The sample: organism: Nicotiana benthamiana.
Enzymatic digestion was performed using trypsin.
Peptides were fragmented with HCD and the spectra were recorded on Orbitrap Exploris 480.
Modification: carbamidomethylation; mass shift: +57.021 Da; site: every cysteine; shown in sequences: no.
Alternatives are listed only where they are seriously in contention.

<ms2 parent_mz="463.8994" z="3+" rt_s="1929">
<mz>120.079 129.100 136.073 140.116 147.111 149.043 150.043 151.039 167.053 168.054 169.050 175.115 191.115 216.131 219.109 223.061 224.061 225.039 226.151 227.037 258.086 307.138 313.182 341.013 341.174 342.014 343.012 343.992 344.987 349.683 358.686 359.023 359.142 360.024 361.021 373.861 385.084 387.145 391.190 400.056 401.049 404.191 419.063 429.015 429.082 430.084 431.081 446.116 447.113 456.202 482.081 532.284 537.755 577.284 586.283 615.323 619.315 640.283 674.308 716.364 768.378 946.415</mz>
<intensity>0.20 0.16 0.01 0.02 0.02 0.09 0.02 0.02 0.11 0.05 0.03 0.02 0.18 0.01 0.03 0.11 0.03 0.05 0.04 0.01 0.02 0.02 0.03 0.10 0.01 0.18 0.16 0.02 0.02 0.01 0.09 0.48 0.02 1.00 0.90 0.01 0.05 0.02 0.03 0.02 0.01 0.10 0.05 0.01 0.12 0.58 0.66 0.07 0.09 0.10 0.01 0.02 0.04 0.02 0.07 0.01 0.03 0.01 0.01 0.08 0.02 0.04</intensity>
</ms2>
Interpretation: AFPKDDPSKPCK
Probability correct: 90%
Close rivals: nothing close
Modifications: only the fixed ones; Elemental formula: C61H96N16O19S; Matched intensity: 17%; Cleavages seen: 9 of 11; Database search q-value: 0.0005; Measured neutral mass: 1388.676 Da
Marked peaks:
- y1, 147.111
- y2, 307.138
- y3, 404.191
- y4, 532.284
- y5, 619.315
- y6, 716.364
- y6(2+), 358.686
- y8, 946.415
- y9(2+), 537.755
- y10(2+), 586.283
- y10(3+), 391.190
- b2, 219.109
- b6, 674.308
- y1-H2O, 129.100
- y6-H2O(2+), 349.683
- y10-H2O(2+), 577.284
- a2, 191.115
- imm(F), 120.079